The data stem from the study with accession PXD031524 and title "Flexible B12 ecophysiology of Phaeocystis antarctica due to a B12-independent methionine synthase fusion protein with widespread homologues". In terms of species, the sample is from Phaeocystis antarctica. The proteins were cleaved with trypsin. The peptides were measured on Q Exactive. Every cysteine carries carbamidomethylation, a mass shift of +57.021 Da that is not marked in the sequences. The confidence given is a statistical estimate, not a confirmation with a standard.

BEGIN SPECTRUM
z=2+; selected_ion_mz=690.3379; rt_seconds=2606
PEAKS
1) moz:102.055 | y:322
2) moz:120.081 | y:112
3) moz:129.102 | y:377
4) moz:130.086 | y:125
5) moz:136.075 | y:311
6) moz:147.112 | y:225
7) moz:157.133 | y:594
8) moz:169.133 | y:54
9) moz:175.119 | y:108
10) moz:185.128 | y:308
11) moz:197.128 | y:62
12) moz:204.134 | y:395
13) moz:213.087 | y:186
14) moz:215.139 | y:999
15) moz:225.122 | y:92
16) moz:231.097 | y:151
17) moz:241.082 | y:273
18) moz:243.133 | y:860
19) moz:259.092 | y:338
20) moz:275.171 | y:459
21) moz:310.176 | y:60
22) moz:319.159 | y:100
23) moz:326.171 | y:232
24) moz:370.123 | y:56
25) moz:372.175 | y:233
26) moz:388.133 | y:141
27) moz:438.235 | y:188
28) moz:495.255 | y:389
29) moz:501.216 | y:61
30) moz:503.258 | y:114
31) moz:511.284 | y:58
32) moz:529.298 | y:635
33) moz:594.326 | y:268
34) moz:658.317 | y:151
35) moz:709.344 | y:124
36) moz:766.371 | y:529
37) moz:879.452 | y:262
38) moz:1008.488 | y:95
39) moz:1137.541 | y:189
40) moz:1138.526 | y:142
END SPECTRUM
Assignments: 147.112 y1 +K, 204.134 y2 +G, 275.171 y3 +A, 438.235 y4 +Y, 495.255 y5 +G, 594.326 y6 +V, 709.344 y7 +D, 766.371 y8 +G, 879.452 y9 +L, 1008.488 y10 +E, 1137.541 y11 +E, 243.133 b2 +IE, 372.175 b3 +E, 501.216 b4 +E, 129.102 y1-H2O, 130.086 y1-NH3, 225.122 b2-H2O, 215.139 a2, 231.097 int EE-CO, 241.082 int EE-H2O, 259.092 int EE, 370.123 int EEE-H2O, 388.133 int EEE, 102.055 imm(E), 136.075 imm(Y)
Possible sequences: {"IEEELGDVGYAGK": "almost certain"}
Error: -0.3 ppm
Bond coverage: 11 of 12
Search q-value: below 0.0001
Protein: phosphopyruvate hydratase (PANT1444_LOCUS16982, A0A7S0HRZ2)
Location: 80-92
Neutral mass: 1378.661 Da
Residues whose order the peaks leave open: I1-E2